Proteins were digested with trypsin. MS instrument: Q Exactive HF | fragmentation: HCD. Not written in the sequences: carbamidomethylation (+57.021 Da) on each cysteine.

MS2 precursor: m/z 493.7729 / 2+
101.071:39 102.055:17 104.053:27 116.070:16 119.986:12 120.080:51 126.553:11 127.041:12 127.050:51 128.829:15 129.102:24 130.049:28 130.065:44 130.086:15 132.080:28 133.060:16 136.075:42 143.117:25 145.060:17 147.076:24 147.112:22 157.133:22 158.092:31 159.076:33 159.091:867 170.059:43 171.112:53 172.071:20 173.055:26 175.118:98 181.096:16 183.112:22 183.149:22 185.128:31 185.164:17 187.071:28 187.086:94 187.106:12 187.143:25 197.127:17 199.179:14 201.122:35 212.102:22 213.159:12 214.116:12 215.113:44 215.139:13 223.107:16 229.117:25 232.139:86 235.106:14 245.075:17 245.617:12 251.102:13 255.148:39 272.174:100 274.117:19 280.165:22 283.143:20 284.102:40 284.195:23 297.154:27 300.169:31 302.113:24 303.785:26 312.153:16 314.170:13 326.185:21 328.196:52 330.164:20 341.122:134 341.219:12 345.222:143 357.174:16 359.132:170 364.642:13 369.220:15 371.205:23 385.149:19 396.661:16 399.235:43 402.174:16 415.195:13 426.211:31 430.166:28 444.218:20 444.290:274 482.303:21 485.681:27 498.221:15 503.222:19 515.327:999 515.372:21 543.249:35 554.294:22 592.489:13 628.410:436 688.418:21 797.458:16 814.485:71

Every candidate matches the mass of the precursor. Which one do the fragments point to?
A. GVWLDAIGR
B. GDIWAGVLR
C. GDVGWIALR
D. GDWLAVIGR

Answer: D

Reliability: very high, 99%
Peak identities:
int(AV-CO) 143.117
a2 145.060
int(LA-CO) 157.133
y1-NH3 158.092
Imm-W 159.091
int(AV) 171.112
b2 173.055
y1 175.118
int(LA) 185.128
int(VI-CO) 185.164
int(VI) 213.159
y2-NH3 215.113
y2 232.139
int(WL-CO) 272.174
int(DW-CO) 274.117
int(LAV) 284.195
int(WL) 300.169
int(DW) 302.113
y3-NH3 328.196
b3-H2O 341.122
int(AVIG) 341.219
y3 345.222
b3 359.132
int(WLA) 371.205
y7-NH3++ 399.235
int(DWL) 415.195
y4 444.290
y5 515.327
b5 543.249
y6 628.410
y7-NH3 797.458
y7 814.485